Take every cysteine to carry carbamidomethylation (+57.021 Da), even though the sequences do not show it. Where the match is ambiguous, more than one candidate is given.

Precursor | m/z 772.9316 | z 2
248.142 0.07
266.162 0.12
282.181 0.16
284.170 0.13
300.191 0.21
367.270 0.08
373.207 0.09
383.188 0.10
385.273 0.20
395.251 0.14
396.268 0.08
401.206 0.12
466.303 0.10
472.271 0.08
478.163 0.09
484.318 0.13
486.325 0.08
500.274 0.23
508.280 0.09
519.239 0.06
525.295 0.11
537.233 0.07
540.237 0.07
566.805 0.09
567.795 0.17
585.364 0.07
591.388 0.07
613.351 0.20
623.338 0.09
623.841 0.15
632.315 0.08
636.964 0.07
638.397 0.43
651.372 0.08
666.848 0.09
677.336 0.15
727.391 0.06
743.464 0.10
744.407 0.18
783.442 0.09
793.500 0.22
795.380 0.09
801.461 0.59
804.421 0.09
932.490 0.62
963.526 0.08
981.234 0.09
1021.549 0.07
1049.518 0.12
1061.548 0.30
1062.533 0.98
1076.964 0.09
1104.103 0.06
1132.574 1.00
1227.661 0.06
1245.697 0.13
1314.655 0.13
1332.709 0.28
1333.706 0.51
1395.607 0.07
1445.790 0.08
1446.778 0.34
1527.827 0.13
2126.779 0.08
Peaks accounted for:
284.170 y2
638.397 y5
801.461 y6
932.490 y7
1061.548 y8
1132.574 y9
566.805 y9^2
623.338 y10^2
1332.709 y11
666.848 y11^2
1445.790 y12
300.191 b3
484.318 b5
613.351 b6
744.407 b7
266.162 y2-18
508.280 y4-17
1227.661 y10-18
282.181 b3-18
466.303 b5-18
585.364 a6
401.206 SLAE internal
Call: VISLAEMYIQIHK [high, 99%]
Modified residues: none | Chemical formula: C71H117N17O19S | Bond coverage: 9 of 12 | Measured neutral mass: 1543.849 Da | Stretches of unproven order: I9-I11, H12-K13

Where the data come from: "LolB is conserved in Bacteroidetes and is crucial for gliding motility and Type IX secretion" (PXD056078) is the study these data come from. Organism(s): Flavobacterium johnsoniae. The proteins underwent trypsin digestion. Acquisition was done on timsTOF Pro.